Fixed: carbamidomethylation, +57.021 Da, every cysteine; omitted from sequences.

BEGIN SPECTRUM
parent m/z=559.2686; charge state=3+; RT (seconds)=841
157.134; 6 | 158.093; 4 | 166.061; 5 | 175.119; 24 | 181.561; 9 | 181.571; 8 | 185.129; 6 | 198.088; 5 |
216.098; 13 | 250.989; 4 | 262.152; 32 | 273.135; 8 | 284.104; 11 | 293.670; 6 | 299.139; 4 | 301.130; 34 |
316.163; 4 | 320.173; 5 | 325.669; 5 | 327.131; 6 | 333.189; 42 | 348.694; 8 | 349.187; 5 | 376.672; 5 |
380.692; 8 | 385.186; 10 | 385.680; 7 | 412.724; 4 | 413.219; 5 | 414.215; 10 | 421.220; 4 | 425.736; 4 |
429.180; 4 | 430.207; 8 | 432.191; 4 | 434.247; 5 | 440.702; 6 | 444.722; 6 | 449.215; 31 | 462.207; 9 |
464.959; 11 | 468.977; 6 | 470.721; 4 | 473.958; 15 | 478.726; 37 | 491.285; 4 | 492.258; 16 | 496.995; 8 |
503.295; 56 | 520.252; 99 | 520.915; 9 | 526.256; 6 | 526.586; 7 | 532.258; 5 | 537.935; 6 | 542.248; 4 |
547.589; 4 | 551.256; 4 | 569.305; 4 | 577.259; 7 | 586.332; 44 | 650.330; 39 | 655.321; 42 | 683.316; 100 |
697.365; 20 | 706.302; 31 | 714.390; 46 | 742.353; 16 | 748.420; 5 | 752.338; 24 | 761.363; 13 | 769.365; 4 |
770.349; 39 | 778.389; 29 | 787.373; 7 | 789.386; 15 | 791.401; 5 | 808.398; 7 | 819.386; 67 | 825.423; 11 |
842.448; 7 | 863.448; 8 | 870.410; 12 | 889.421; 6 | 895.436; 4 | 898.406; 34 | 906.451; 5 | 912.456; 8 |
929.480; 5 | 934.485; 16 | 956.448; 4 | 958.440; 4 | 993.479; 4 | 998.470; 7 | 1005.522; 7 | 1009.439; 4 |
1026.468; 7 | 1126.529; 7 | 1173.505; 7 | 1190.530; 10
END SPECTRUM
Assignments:
  175.12 y1+ +R
  262.15 y2+ +S
  333.19 y3+ +A
  503.30 y4+ +K[Acetyl]
  650.33 y5+ +M[Oxidation]
  325.67 y5++
  778.39 y6+ +Q
  906.45 y7+ +Q
  993.48 y8+ +S
  320.17 b2+ +RY
  449.22 b3+ +E
  520.25 b4+ +A
  683.32 b5+ +Y
  770.35 b6+ +S
  385.68 b6++
  898.41 b7+ +Q
  1026.47 b8+ +Q
  1173.51 b9+ +M[Oxidation]
  158.09 y1-NH3+
  316.16 y3-NH3+
  586.33 y5-CH4SO+
  293.67 y5-CH4SO++
  714.39 y6-CH4SO+
  761.36 y6-NH3+
  380.69 y6-H2O++
  842.45 y7-CH4SO+
  889.42 y7-NH3+
  444.72 y7-H2O++
  929.48 y8-CH4SO+
  432.19 b3-NH3+
  752.34 b6-H2O+
  376.67 b6-H2O++
  440.70 b7-H2O++
  1009.44 b8-NH3+
  421.22 a3+
  492.26 a4+
  655.32 a5+
  742.35 a6+
  870.41 a7+
  998.47 a8+
  537.94 precursor-CH4SO+++
  198.09 SQ-H2O internal
  216.10 SQ internal
Leading candidate: RYEAYSQQM[Oxidation]K[Acetyl]ASR
ID confidence: 99%
PTMs: oxidation on M9 and acetylation on K10
Precursor error: +3.3 ppm
Matched intensity: 62%
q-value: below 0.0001
From protein: Cell division control protein 48 (CDC48, P25694)

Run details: Biological source: Saccharomyces cerevisiae. Sample conditions: material: cells; medium: medium lacking leucine and uracil. Protease used: trypsin. Which instrument and fragmentation? Orbitrap Eclipse and HCD.